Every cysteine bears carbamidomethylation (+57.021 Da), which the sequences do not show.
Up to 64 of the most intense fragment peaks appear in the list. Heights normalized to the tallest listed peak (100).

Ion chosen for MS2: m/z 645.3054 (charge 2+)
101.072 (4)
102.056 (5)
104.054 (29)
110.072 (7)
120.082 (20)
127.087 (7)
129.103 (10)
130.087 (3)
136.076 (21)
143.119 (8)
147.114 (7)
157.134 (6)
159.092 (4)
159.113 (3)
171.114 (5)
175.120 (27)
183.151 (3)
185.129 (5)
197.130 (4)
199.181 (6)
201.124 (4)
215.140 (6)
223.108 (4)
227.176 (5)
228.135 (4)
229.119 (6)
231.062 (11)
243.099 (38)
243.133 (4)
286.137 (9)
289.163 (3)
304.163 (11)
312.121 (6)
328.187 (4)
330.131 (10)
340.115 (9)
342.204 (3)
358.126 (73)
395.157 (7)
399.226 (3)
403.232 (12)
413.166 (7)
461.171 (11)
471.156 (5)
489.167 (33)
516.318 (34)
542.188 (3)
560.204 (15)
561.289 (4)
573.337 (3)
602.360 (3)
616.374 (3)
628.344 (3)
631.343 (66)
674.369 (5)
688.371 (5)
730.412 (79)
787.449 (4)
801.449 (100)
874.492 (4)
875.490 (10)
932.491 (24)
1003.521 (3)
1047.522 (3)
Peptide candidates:
1. (+27.99)-VDDMAVDLVER	fairly confident
Mods: formylation on the N-terminus | Formula: C53H88N14O21S | Precursor error: -0.5 ppm | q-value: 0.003 | Measured neutral mass: 1288.596 Da
What each peak is:
mz,ion
102.056,imm E
104.054,imm M
143.119,internal AV-CO
171.114,internal AV
175.120,y1
201.124,internal DL-CO
229.119,internal DL
231.062,internal DD
243.099,b2
304.163,y2
328.187,internal VDL
330.131,a3
340.115,b3-H2O
342.204,internal LVE
358.126,b3
399.226,internal AVDL
403.232,y3
461.171,a4
471.156,b4-H2O
489.167,b4
516.318,y4
560.204,b5
631.343,y5
730.412,y6
801.449,y7
932.491,y8
1047.522,y9

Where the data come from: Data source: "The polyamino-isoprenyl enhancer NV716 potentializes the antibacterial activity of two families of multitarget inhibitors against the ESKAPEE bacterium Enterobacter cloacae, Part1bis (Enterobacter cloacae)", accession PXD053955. organism=Enterobacter cloacae. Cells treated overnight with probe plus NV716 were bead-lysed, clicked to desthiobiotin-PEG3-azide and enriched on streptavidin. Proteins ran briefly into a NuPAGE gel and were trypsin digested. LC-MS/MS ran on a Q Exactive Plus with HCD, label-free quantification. Peptides were produced with trypsin as the protease. Tandem mass spectra were obtained on Q Exactive Plus. Fragments with a clear isotope pattern were recalculated as singly charged ions.